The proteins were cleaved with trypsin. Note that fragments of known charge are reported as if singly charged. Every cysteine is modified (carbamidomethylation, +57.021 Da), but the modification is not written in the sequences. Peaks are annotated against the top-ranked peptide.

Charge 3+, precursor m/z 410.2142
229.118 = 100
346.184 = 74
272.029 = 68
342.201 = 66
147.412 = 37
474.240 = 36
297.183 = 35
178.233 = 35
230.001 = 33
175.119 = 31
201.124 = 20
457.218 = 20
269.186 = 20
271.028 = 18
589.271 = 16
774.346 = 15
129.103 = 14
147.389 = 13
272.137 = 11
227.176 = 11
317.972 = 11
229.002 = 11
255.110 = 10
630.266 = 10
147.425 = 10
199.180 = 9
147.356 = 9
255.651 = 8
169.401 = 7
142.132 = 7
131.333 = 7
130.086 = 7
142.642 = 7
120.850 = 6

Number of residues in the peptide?
It has 11 residues.

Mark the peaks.
y1 175.119, internal II-CO 199.180, a2 201.124, internal II 227.176, b2 229.118, y2-NH3 272.137, b3 342.201, y3 346.184, y4-NH3 457.218, y4 474.240, y5 589.271, y7 774.346

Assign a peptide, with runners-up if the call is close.
VEIIANDQGNR (confident, 99%)

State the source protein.
Heat shock protein 68-like (LOC118280708, A0A9R0DXR9, Spodoptera frugiperda), residues 23 to 33 (not unique: other genes encoding it, 26).

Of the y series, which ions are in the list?
y1, y3, y4, y5 and y7.

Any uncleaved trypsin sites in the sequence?
The peptide contains none.